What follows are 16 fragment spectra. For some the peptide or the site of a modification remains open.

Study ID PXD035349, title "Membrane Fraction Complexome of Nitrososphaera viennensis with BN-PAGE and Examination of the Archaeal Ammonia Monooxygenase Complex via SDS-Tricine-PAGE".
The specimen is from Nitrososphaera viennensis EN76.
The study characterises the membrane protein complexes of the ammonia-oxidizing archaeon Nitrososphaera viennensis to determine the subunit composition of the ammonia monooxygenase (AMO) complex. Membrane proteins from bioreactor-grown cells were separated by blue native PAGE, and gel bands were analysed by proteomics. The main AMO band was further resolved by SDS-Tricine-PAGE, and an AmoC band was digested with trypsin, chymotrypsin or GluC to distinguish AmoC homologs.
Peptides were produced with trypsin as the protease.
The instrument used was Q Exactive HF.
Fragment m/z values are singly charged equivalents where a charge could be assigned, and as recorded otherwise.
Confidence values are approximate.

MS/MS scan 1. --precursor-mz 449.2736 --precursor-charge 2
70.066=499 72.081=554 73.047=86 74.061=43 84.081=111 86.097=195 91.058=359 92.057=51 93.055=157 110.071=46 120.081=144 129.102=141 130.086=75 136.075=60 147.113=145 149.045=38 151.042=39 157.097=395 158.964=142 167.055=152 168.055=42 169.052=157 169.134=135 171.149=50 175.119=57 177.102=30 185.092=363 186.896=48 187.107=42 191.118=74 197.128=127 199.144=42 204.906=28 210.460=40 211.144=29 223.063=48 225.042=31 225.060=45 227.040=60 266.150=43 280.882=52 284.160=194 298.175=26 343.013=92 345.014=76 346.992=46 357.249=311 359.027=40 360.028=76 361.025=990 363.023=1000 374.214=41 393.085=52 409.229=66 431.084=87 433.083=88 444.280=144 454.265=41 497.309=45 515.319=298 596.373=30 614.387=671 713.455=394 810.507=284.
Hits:
1. SPVVASPLK (confident)
Monoisotopic mass: 896.5331 Da
Error: -0.5 ppm
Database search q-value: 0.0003
Source protein: Acetoacetyl-CoA thiolase (NVIE_020330, A0A060HM92)
Organism: Nitrososphaera viennensis
Stretches of unproven order: P7-L8
Assignments:
mz,ion
70.066,imm. P
72.081,imm. V
84.081,imm. K-NH3
86.097,imm. L/I
129.102,y(1)-H2O
130.086,y(1)-NH3
147.113,y(1)
157.097,a(2)
169.134,int PV-CO
171.149,int VV-CO
185.092,b(2)
197.128,int PV
199.144,int VV
211.144,int PL
266.150,b(3)-H2O
284.160,b(3)
298.175,int SPL
357.249,y(3)
444.280,y(4)
454.265,b(5)
497.309,y(5)-H2O
515.319,y(5)
596.373,y(6)-H2O
614.387,y(6)
713.455,y(7)
810.507,y(8)

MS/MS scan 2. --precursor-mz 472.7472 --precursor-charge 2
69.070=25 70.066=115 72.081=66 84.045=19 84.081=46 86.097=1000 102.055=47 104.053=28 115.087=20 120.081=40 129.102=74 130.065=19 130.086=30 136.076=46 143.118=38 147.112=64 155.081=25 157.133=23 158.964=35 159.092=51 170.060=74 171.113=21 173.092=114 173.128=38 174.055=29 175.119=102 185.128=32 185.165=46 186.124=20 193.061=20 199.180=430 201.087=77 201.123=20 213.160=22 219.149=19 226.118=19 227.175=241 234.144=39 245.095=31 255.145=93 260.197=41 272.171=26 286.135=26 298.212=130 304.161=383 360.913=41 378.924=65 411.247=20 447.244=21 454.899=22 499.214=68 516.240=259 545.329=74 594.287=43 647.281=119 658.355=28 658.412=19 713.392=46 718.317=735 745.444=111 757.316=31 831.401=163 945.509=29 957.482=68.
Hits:
1. ILAMPDER (confident)
Monoisotopic mass: 943.4797 Da
Error: +0.2 ppm
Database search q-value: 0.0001
Source protein: Copper resistance protein CopC/CopD (NVIE_014310, A0A060HR63)
Organism: Nitrososphaera viennensis
Stretches of unproven order: P5-D6
Assignments:
mz,ion
70.066,imm. P
84.045,imm. E-H2O
86.097,imm. L/I
102.055,imm. E
104.053,imm. M
157.133,int LA-CO
175.119,y(1)
185.128,int LA
199.180,a(2)
227.175,b(2)
298.212,b(3)
304.161,y(2)
499.214,y(4)-NH3
516.240,y(4)
647.281,y(5)
718.317,y(6)
831.401,y(7)

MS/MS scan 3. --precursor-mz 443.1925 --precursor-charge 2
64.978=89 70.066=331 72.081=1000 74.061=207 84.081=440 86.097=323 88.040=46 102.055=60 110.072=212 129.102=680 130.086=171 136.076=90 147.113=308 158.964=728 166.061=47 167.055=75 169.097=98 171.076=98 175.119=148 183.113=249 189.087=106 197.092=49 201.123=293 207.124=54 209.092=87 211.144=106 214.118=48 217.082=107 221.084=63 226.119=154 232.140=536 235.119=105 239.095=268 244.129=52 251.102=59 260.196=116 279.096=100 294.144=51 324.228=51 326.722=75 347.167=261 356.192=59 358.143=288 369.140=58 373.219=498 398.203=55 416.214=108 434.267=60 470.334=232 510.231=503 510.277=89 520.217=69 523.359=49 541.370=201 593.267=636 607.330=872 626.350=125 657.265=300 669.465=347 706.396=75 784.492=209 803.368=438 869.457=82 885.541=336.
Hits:
1. EVM(+15.99)YDGR (confident)
Monoisotopic mass: 884.3698 Da
Error: +0.7 ppm
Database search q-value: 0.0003
Source protein: DNA-directed RNA polymerase subunit beta (rpoB, A0A060HG39)
Organism: Nitrososphaera viennensis
Stretches of unproven order: E1-V2
Assignments:
mz,ion
72.081,imm. V
88.040,imm. D
102.055,a(1)
136.076,imm. Y
175.119,y(1)
201.123,a(2)
232.140,y(2)
347.167,y(3)
358.143,b(3)-H2O
510.231,y(4)
593.267,y(5)-CH4SO
657.265,y(5)

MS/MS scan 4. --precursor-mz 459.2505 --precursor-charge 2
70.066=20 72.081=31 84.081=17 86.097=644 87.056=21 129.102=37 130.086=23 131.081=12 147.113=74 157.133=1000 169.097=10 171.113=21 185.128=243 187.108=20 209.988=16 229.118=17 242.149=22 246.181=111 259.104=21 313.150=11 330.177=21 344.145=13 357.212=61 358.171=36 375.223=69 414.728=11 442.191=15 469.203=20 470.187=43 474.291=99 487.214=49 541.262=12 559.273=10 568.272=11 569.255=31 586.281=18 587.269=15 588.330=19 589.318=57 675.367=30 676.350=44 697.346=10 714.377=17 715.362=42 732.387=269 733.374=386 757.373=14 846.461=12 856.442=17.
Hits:
1. AIGSDVIDK (confident)
Monoisotopic mass: 916.4866 Da
Error: -0.1 ppm
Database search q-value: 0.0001
Source protein: ORC1-type DNA replication protein (cdc6-1, A0A060HGN6)
Organism: Nitrososphaera viennensis
Stretches of unproven order: I7-D8
Assignments:
mz,ion
72.081,imm. V
84.081,imm. K-NH3
86.097,imm. L/I
129.102,y(1)-H2O
130.086,y(1)-NH3
147.113,y(1)
157.133,a(2)
171.113,int IG
185.128,b(2)
229.118,int ID
242.149,b(3)
357.212,y(3)-H2O
375.223,y(3)
414.728,y(8)-H2O++
474.291,y(4)
589.318,y(5)
676.350,y(6)
715.362,y(7)-H2O
733.374,y(7)
846.461,y(8)

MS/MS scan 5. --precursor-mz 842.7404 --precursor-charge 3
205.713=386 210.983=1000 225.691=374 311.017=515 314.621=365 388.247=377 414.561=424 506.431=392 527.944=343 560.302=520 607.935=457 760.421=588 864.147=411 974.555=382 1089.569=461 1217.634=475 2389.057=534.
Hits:
1. VMITDTAM(+15.99)QGGSTQDTITVNVEAK (doubtful)
2. VM(+15.99)ITDTAMQGGSTQDTITVNVEAK (doubtful)
Assignments (best match):
mz,ion
560.302,y(5)
760.421,y(7)
974.555,y(9)
1089.569,y(10)
1217.634,y(11)

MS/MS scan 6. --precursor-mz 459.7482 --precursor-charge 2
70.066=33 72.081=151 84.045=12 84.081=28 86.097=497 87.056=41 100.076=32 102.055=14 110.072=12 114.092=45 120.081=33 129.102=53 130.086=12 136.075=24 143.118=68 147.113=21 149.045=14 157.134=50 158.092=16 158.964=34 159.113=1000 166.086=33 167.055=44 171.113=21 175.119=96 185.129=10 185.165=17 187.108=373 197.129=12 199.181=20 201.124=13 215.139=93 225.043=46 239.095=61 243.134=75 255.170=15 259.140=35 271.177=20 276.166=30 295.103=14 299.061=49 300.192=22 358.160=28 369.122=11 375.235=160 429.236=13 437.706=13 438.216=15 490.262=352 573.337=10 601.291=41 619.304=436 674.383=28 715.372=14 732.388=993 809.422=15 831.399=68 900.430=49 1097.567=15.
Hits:
1. SVLEDVTR (confident)
Monoisotopic mass: 917.4818 Da
Error: +0.0 ppm
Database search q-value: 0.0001
Source protein: LemA family protein (NVIE_017520, A0A060HLB9)
Organism: Nitrososphaera viennensis
Stretches of unproven order: S1-V2
Assignments:
mz,ion
72.081,imm. V
84.045,imm. E-H2O
86.097,imm. L/I
102.055,imm. E
158.092,y(1)-NH3
159.113,a(2)
175.119,y(1)
187.108,b(2)
201.124,int VT
215.139,int LE-CO
243.134,int LE
259.140,y(2)-NH3
276.166,y(2)
300.192,b(3)
358.160,int LED
375.235,y(3)
429.236,b(4)
490.262,y(4)
601.291,y(5)-H2O
619.304,y(5)
732.388,y(6)

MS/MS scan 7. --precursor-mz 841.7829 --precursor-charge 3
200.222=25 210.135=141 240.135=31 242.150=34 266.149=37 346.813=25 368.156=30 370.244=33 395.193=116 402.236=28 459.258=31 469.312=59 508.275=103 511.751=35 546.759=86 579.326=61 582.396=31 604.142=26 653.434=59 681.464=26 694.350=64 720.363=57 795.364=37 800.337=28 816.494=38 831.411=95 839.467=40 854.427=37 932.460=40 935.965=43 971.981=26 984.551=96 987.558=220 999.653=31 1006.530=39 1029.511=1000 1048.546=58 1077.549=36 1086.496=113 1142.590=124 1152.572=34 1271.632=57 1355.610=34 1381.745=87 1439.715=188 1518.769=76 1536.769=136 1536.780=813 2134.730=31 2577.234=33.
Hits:
1. KQIVLAYGNPPAEIPTHDFGSLR (confident)
Monoisotopic mass: 2522.3282 Da
Error: -0.5 ppm
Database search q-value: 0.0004
Source protein: Uncharacterized protein (NVIE_013950, A0A060HK17)
Organism: Nitrososphaera viennensis
Stretches of unproven order: K1-I3, G8-N9, P11-A12, F19-R23
Assignments:
mz,ion
240.135,b(2)-NH3
242.150,int QI
266.149,int PPA
370.244,b(3)
395.193,int PPAE
469.312,b(4)
508.275,int PPAEI
579.326,y(5)
582.396,b(5)
653.434,b(6)
694.350,y(6)
720.363,y(13)++
816.494,b(7)
831.411,y(7)
854.427,y(16)++
932.460,y(8)
935.965,y(17)++
987.558,b(9)
1029.511,y(9)
1077.549,y(20)++
1142.590,y(10)
1271.632,y(11)
1381.745,b(13)
1439.715,y(13)
1518.769,y(14)-H2O
1536.780,y(14)

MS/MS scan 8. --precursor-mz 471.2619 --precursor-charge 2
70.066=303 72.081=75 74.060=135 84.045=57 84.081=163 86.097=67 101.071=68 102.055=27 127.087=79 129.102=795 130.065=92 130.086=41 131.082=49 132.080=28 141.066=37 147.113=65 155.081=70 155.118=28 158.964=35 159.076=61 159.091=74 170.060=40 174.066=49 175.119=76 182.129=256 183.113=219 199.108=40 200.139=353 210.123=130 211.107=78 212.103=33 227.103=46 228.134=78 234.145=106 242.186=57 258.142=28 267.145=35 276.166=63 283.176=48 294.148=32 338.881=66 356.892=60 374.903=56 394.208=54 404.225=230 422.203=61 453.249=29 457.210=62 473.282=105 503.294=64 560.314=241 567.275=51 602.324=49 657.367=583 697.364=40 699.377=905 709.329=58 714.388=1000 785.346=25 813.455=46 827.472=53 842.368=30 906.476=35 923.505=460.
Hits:
1. QVGPGVQTR (confident)
Monoisotopic mass: 940.5090 Da
Error: +0.2 ppm
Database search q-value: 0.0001
Source protein: Stomatin-like protein (NVIE_014050, A0A060HG84)
Organism: Nitrososphaera viennensis
Stretches of unproven order: none
Assignments:
mz,ion
70.066,imm. P
72.081,imm. V
74.060,imm. T
84.045,imm. Q-NH3
101.071,a(1)
127.087,int GP-CO
155.081,int GP
175.119,y(1)
200.139,a(2)
210.123,b(2)-H2O
211.107,b(2)-NH3
212.103,int GPG
228.134,b(2)
267.145,b(3)-H2O
276.166,y(2)
404.225,y(3)
422.203,b(5)-NH3
503.294,y(4)
560.314,y(5)
657.367,y(6)
697.364,y(7)-NH3
714.388,y(7)
813.455,y(8)

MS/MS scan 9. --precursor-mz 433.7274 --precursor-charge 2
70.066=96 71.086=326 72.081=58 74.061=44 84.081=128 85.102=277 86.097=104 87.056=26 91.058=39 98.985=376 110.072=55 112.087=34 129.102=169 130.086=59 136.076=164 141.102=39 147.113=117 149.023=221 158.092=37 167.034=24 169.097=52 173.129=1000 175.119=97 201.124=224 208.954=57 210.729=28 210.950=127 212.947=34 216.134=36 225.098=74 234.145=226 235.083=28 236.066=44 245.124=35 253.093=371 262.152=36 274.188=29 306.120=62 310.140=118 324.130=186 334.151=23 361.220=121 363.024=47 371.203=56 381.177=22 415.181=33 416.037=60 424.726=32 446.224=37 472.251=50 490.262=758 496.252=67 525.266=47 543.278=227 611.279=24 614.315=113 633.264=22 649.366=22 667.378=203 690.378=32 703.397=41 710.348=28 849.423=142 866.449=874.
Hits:
1. RVDFSSR (fairly confident)
Monoisotopic mass: 865.4406 Da
Error: -0.4 ppm
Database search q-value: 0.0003
Source protein: Multifunctional fusion protein (rpoA, A0A060HJ87)
Organism: Nitrososphaera viennensis
Stretches of unproven order: F4-S5
Assignments:
mz,ion
72.081,imm. V
112.087,imm. R-NH3
158.092,y(1)-NH3
175.119,y(1)
245.124,y(2)-NH3
262.152,y(2)
371.203,b(3)
424.726,p-H2O++
496.252,y(4)
611.279,y(5)
710.348,y(6)
866.449,p

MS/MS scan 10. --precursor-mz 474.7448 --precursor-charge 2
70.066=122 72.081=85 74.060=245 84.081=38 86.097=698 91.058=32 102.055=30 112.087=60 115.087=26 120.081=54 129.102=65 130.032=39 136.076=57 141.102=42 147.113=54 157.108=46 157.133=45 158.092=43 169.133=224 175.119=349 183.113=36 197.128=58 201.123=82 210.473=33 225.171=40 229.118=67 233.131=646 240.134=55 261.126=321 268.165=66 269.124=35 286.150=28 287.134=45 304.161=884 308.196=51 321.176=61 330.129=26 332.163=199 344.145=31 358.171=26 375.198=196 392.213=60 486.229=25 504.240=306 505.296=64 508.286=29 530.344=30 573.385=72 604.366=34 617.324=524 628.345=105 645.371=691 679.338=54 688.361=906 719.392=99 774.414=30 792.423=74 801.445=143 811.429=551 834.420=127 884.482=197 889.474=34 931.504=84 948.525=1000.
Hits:
1. M(+15.99)LAIEAER (confident)
Monoisotopic mass: 947.4746 Da
Error: +0.5 ppm
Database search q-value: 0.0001
Source protein: ABC efflux transporter, ATP-binding protein (NVIE_006460, A0A060HHQ7)
Organism: Nitrososphaera viennensis
Stretches of unproven order: none
Assignments:
mz,ion
86.097,imm. L/I
102.055,imm. E
112.087,imm. R-NH3
157.108,y(1)-H2O
158.092,y(1)-NH3
175.119,y(1)
197.128,b(2)-CH4SO
233.131,a(2)
261.126,b(2)
268.165,b(3)-CH4SO
286.150,y(2)-H2O
287.134,y(2)-NH3
304.161,y(2)
330.129,int EAE
332.163,b(3)
358.171,y(3)-NH3
375.198,y(3)
486.229,y(4)-H2O
504.240,y(4)
617.324,y(5)
688.361,y(6)
801.445,y(7)

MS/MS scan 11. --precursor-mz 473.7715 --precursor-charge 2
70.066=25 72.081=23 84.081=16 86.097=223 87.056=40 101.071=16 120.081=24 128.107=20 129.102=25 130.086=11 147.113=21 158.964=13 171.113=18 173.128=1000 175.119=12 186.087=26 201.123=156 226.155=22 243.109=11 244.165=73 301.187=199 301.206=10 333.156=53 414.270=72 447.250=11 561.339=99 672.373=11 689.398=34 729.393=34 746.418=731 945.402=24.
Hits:
1. SLGQFLGPK (confident)
Monoisotopic mass: 945.5284 Da
Error: +0.1 ppm
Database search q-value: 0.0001
Source protein: Large ribosomal subunit protein uL1 (rpl1p, A0A060HL59)
Organism: Nitrososphaera viennensis
Stretches of unproven order: S1-L2
Assignments:
mz,ion
70.066,imm. P
84.081,imm. K-NH3
86.097,imm. L/I
101.071,imm. Q
120.081,imm. F
129.102,y(1)-H2O
130.086,y(1)-NH3
147.113,y(1)
171.113,int LG
173.128,a(2)
186.087,int GQ
201.123,b(2)
226.155,y(2)-H2O
244.165,y(2)
301.187,y(3)
333.156,int GQF
414.270,y(4)
561.339,y(5)
672.373,y(6)-NH3
689.398,y(6)
729.393,y(7)-NH3
746.418,y(7)

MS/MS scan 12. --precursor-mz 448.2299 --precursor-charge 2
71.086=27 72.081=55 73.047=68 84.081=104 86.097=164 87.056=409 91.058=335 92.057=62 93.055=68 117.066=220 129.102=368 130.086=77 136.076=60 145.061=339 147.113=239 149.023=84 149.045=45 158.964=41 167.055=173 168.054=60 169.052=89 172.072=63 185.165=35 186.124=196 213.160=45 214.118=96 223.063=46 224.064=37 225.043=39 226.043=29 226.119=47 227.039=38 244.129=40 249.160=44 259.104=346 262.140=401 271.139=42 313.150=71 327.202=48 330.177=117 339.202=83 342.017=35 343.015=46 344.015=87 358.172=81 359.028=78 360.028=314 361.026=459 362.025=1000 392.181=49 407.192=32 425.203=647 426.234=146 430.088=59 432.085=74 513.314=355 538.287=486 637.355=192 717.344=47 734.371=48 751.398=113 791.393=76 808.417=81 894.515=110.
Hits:
1. SGNVIYDK (confident)
Monoisotopic mass: 894.4447 Da
Error: +0.6 ppm
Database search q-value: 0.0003
Source protein: Uncharacterized protein (NVIE_027290, A0A060HPE4)
Organism: Nitrososphaera viennensis
Stretches of unproven order: none
Assignments:
mz,ion
72.081,imm. V
84.081,imm. K-NH3
86.097,imm. L/I
87.056,imm. N
117.066,a(2)
129.102,y(1)-H2O
130.086,y(1)-NH3
136.076,imm. Y
145.061,b(2)
147.113,y(1)
244.129,y(2)-H2O
259.104,b(3)
262.140,y(2)
271.139,int GNV
327.202,int NVI
330.177,a(4)
358.172,b(4)
392.181,int IYD
407.192,y(3)-H2O
425.203,y(3)
538.287,y(4)
637.355,y(5)
734.371,y(6)-NH3
751.398,y(6)
791.393,y(7)-NH3
808.417,y(7)

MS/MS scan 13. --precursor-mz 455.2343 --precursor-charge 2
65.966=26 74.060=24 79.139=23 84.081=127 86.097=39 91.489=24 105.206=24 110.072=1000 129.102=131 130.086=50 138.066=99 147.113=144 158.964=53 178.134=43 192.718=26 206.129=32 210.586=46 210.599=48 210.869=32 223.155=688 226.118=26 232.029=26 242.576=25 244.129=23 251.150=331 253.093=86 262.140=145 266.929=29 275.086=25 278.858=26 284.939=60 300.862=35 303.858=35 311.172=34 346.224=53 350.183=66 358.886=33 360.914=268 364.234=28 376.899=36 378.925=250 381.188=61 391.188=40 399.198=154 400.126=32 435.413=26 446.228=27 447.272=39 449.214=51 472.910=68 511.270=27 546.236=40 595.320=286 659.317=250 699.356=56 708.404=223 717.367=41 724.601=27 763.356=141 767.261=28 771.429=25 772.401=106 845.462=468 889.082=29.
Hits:
1. HILM(+15.99)HDK (confident)
Monoisotopic mass: 908.4538 Da
Error: +0.2 ppm
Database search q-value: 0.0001
Source protein: NADH-quinone oxidoreductase subunit I (nuoI, A0A060HFL4)
Organism: Nitrososphaera viennensis
Stretches of unproven order: none
Assignments:
mz,ion
84.081,imm. K-NH3
86.097,imm. L/I
110.072,imm. H
129.102,y(1)-H2O
130.086,y(1)-NH3
147.113,y(1)
223.155,a(2)
244.129,y(2)-H2O
251.150,b(2)
253.093,int HD
262.140,y(2)
346.224,b(3)-H2O
364.234,b(3)
381.188,y(3)-H2O
399.198,y(3)
400.126,int M(+15.99)HD
446.228,p-H2O++
447.272,b(4)-CH4SO
511.270,b(4)
546.236,y(4)
595.320,y(5)-CH4SO
659.317,y(5)
699.356,b(6)-CH4SO
708.404,y(6)-CH4SO
763.356,b(6)
772.401,y(6)

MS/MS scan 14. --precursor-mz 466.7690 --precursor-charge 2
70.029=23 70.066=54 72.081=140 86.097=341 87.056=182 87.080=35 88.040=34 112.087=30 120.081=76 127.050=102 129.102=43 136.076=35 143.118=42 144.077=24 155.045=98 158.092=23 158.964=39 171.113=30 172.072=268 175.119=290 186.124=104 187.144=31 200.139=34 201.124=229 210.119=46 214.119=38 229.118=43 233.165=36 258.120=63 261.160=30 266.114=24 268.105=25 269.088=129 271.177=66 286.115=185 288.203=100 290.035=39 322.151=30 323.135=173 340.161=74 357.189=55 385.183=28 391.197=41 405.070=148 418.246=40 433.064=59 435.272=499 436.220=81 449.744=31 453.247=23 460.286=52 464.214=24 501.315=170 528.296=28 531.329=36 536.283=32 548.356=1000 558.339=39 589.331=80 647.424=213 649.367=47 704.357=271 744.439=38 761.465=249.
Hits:
1. GNNVLFIR (confident)
Monoisotopic mass: 931.5240 Da
Error: -0.5 ppm
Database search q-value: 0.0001
Source protein: Putative snRNP Sm-like protein (NVIE_004300, A0A060HGZ8)
Organism: Nitrososphaera viennensis
Stretches of unproven order: G1-N2
Assignments:
mz,ion
72.081,imm. V
86.097,imm. L/I
87.056,imm. N
112.087,imm. R-NH3
120.081,imm. F
144.077,a(2)
155.045,b(2)-NH3
158.092,y(1)-NH3
172.072,b(2)
175.119,y(1)
186.124,int NV-CO
214.119,int NV
233.165,int LF-CO
258.120,a(3)
261.160,int LF
268.105,b(3)-H2O
269.088,b(3)-NH3
271.177,y(2)-NH3
286.115,b(3)
288.203,y(2)
357.189,a(4)
385.183,b(4)
418.246,y(3)-NH3
435.272,y(3)
531.329,y(4)-NH3
548.356,y(4)
647.424,y(5)
744.439,y(6)-NH3
761.465,y(6)

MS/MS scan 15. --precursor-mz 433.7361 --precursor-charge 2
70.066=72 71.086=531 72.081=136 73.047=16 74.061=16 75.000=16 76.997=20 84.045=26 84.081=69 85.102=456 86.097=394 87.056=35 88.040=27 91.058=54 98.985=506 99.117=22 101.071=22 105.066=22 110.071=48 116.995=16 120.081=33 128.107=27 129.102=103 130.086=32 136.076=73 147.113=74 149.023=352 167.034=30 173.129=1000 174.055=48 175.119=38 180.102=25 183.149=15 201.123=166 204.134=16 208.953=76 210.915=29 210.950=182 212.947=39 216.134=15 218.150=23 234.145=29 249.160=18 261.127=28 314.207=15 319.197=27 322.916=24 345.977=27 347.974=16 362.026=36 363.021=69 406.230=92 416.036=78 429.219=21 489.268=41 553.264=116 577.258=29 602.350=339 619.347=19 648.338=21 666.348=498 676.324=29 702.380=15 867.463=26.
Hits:
1. SILM(+15.99)STAK (confident)
Monoisotopic mass: 865.4579 Da
Error: -0.3 ppm
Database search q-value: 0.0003
Source protein: Putative subtilase family protein (NVIE_029250, A0A060HNZ2)
Organism: Nitrososphaera viennensis
Stretches of unproven order: S1-I2
Assignments:
mz,ion
74.061,imm. T
84.081,imm. K-NH3
86.097,imm. L/I
129.102,y(1)-H2O
130.086,y(1)-NH3
147.113,y(1)
173.129,a(2)
201.123,b(2)
218.150,y(2)
314.207,b(3)
319.197,y(3)
406.230,y(4)
489.268,y(5)-CH4SO
553.264,y(5)
602.350,y(6)-CH4SO
648.338,y(6)-H2O
666.348,y(6)

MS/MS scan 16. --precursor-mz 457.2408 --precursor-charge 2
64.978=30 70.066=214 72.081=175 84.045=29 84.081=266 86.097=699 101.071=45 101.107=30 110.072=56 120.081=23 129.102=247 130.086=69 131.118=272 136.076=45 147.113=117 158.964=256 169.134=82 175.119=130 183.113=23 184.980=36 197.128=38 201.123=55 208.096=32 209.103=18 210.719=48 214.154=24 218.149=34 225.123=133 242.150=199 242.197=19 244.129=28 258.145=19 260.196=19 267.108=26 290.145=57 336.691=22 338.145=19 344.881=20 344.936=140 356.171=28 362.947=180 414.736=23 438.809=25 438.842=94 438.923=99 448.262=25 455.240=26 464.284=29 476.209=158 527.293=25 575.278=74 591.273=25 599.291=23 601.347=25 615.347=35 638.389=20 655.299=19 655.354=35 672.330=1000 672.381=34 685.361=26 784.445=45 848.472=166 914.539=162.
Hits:
1. LQPVGEDR (confident)
Monoisotopic mass: 912.4665 Da
Error: +0.6 ppm
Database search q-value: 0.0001
Source protein: Uncharacterized protein (NVIE_024930, A0A060HNN1)
Organism: Nitrososphaera viennensis
Stretches of unproven order: L1-Q2, G5-E6
Assignments:
mz,ion
70.066,imm. P
72.081,imm. V
84.045,imm. E-H2O
86.097,imm. L/I
101.071,imm. Q
169.134,int PV-CO
175.119,y(1)
197.128,int PV
214.154,a(2)
225.123,b(2)-NH3
242.150,b(2)
290.145,y(2)
476.209,y(4)
575.278,y(5)
655.299,y(6)-NH3
672.330,y(6)